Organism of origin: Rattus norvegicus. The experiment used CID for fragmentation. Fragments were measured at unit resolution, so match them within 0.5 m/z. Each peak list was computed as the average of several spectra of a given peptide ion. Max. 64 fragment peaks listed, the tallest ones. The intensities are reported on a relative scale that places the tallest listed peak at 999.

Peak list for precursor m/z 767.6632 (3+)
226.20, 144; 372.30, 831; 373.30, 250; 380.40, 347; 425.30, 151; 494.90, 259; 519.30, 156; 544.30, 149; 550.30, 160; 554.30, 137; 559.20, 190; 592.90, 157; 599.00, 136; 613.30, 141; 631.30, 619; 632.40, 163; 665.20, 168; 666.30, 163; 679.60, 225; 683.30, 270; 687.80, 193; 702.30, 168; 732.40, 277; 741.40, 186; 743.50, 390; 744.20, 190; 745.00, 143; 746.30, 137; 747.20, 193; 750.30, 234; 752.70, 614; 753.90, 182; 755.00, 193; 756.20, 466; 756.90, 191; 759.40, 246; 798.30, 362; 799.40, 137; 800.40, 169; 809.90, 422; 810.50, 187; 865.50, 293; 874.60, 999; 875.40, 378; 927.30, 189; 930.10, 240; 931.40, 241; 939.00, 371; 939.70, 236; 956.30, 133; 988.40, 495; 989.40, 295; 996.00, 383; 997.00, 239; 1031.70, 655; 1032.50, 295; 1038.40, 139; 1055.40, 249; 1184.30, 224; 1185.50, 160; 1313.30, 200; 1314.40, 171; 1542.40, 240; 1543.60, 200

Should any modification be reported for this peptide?
Yes: cyclisation to pyroglutamate on Q1.

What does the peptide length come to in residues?
Peptide length = 22 residues.

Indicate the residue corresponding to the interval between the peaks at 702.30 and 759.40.
The step is 57.10; glycine (G) has residue mass 57.02 and matches it.

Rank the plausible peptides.
Q(-17.03)KANEEDEQEEGGDGASGDPKK
Conf.: near certain, 99%

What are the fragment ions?
372.30 y3 +PKK; 544.30 y5 +GD; 631.30 y6 +S; 702.30 y7 +A; 759.40 y8 +G; 380.40 y8 2+; 931.40 y10 +GD; 988.40 y11 +G; 494.90 y11 2+; 559.20 y12 2+ +E; 687.80 y14 2+ +QE; 752.70 y15 2+ +E; 809.90 y16 2+ +D; 939.00 y18 2+ +EE; 996.00 y19 2+ +N; 1031.70 y20 2+ +A; 425.30 b4; 554.30 b5 +E; 683.30 b6 +E; 798.30 b7 +D; 927.30 b8 +E; 1055.40 b9 +Q; 1184.30 b10 +E; 592.90 b10 2+; 800.40 b15 2+; 613.30 y6-H2O; 741.40 y8-H2O; 550.30 y12-H2O 2+; 743.50 y15-H2O 2+; 865.50 y17-H2O 2+; 665.20 b6-H2O; 1038.40 b9-NH3; 956.30 b19-H2O 2+; 874.60 y17 2+ or y9; 373.30 y3 isotope; 632.40 y6 isotope; 799.40 b7 isotope; 989.40 y11 isotope; 1185.50 b10 isotope